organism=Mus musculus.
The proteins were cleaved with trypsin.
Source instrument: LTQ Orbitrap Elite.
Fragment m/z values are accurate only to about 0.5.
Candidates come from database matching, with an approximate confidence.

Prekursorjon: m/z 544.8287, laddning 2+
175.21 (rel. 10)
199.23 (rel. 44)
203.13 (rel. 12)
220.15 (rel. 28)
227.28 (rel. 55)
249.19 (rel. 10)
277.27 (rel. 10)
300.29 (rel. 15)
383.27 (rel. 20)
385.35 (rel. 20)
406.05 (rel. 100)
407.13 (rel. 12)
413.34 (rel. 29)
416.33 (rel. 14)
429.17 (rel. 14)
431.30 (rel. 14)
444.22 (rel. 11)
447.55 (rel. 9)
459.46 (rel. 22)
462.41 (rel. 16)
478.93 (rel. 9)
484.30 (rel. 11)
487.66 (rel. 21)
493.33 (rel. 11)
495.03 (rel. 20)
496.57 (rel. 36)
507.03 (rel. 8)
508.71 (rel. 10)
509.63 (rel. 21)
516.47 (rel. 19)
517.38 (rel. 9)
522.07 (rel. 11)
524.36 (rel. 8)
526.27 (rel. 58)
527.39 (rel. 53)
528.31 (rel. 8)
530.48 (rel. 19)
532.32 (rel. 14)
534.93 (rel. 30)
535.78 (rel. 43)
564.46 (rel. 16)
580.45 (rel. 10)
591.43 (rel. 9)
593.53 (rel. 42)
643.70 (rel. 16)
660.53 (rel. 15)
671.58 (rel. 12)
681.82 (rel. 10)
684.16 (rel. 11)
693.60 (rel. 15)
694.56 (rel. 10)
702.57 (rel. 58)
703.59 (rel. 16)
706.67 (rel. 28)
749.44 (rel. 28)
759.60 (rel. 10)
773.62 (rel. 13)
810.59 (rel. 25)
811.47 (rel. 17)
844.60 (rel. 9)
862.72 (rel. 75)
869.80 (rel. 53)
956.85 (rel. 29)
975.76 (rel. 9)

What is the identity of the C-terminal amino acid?
The residue is asparagine (N).

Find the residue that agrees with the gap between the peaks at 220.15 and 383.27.
For a gap of 163.12, the match is tyrosine (Y), with residue mass 163.06.

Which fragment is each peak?
y2 +SN 220.15; y3 +Y 383.27; y5 +PL 593.53; y6 +R 749.44; y7 +I 862.72; y8 +L 975.76; b2 +IL 227.28; b6 706.67; b7 +Y 869.80; b8 +S 956.85; y7-H2O 844.60; a2 199.23; b4 or y4 496.57; p-H2O++ 535.78

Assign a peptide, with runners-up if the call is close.
ILIRPLYSN
Estimated confidence: almost certain, 99%
Competing matches: -

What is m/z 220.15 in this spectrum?
Identity of m/z 220.15: y2 - the last 2 residues (SN), charge 1+.

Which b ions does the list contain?
b2, b6, b7 and b8.

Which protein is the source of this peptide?
Aspartate aminotransferase, mitochondrial (Got2, P05202), residues 310 to 318.